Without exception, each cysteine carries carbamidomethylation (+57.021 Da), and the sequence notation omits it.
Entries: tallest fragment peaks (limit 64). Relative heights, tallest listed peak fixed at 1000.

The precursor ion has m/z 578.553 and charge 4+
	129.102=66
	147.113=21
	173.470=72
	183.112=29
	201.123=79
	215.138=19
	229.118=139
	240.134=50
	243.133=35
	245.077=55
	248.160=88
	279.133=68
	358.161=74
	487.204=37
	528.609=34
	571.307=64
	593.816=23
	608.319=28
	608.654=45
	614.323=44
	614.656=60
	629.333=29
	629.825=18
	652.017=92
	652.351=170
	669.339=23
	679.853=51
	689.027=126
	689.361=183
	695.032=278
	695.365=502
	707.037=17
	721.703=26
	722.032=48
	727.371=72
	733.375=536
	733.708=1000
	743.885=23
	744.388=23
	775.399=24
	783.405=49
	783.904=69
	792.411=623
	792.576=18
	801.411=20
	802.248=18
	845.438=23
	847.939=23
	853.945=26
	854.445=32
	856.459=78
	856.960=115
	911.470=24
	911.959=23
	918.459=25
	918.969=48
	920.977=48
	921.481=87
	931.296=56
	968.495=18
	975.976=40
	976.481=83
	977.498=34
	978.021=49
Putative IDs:
- IDELEKPQTAQTRPNVNETK	99%
Chemical formula: C97H163N29O36
Monoisotopic mass: 2310.1816 Da
Explained intensity: 78%
Organism: Schizosaccharomyces japonicus
What each peak is:
y(1)-H2O	129.10
y(1)	147.11
a(2)	201.12
internal EL-CO	215.14
b(2)	229.12
internal EL	243.13
internal DE	245.08
y(2)	248.16
b(3)	358.16
internal DELE	487.20
y(14)^3	528.61
y(15)^3	571.31
y(10)^2	593.82
y(16)^3	614.32
y(16)^3 M+1	614.66
y(11)^2	629.33
y(17)^3	652.02
y(17)^3 M+1	652.35
b(12)-NH3^2	669.34
y(12)^2	679.85
y(18)^3	695.03
y(18)^3 M+1	695.37
y(19)^3	733.38
y(19)^3 M+1	733.71
y(13)^2	743.89
y(13)^2 M+1	744.39
y(7)-H2O	783.41
y(14)-NH3^2	783.90
y(14)^2	792.41
y(7)	801.41
y(15)-NH3^2	847.94
y(15)^2	856.46
y(15)^2 M+1	856.96
y(16)^2	920.98
y(16)^2 M+1	921.48

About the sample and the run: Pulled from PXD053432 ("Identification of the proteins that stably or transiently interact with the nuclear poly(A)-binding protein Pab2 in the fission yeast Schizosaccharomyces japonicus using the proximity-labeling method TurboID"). The sample was obtained from Schizosaccharomyces japonicus. Conditions of this sample: material: vegetative cells; genotype: Pab2-TurboID fusion; treatment: bait: Pab2-TurboID proximity labeling; extract: streptavidin enrichment of biotinylated proteins. Peptides were generated by digestion with trypsin. The mass spectrometer used was Orbitrap Fusion, with HCD as the fragmentation method.